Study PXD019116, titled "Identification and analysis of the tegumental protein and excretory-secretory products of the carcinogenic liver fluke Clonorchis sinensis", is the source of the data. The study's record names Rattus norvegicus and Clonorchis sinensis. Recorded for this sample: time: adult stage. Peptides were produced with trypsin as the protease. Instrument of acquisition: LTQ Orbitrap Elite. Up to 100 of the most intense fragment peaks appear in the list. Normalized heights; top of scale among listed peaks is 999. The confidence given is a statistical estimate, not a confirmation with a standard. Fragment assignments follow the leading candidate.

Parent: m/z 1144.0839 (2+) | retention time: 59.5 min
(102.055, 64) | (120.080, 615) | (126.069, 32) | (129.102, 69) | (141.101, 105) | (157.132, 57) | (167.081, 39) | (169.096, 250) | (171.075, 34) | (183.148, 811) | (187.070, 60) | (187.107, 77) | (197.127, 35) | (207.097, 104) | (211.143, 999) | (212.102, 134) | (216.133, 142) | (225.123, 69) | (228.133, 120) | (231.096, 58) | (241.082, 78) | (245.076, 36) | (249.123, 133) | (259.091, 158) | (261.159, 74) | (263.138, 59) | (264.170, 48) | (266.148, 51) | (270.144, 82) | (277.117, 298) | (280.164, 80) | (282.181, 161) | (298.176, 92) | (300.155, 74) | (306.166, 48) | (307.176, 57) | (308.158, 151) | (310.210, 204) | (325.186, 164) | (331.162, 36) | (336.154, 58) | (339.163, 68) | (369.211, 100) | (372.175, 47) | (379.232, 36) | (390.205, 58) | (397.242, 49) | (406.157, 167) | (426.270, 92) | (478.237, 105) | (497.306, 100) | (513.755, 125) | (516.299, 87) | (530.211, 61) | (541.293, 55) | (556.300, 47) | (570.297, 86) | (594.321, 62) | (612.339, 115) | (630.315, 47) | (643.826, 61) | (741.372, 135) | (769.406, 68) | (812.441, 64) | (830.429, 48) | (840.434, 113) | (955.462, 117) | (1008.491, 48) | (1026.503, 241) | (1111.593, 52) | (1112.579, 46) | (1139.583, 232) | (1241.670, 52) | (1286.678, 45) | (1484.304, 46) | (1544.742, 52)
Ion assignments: 102.055 y1-H2O | 120.080 immonium F | 141.101 a2 | 169.096 b2 | 207.097 y2 | 264.170 b3-H2O | 280.164 PLS-H2O internal | 282.181 b3 | 298.176 PLS internal | 300.155 DAL internal | 306.166 y3 | 310.210 PLV internal | 325.186 LNP internal | 331.162 SKD internal | 369.211 b4 | 372.175 EEL internal | 397.242 PLVS internal | 406.157 FEE internal | 426.270 PLSK internal | 497.306 b5 | 513.755 b10 2+ | 516.299 y5 | 541.293 PLSKD internal | 570.297 b11 2+ | 594.321 b6-H2O | 612.339 b6 | 643.826 b12 2+ | 741.372 b7 | 812.441 a8 | 840.434 b8 | 955.462 b9 | 1008.491 b10-H2O | 1026.503 b10 | 1111.593 a11 | 1139.583 b11 | 1286.678 b12 | 1544.742 b14
Ranking:
#1 APLSKDEVDALFEELNPLVST (prob. 0.99)
Mods: none
Monoisotopic mass: 2286.1631 Da
Error: -4.3 ppm
Cleavages seen: 15 of 20
Source protein: Myoglobin (CSKR_112293, Q8T6J8)
Residues: 2-22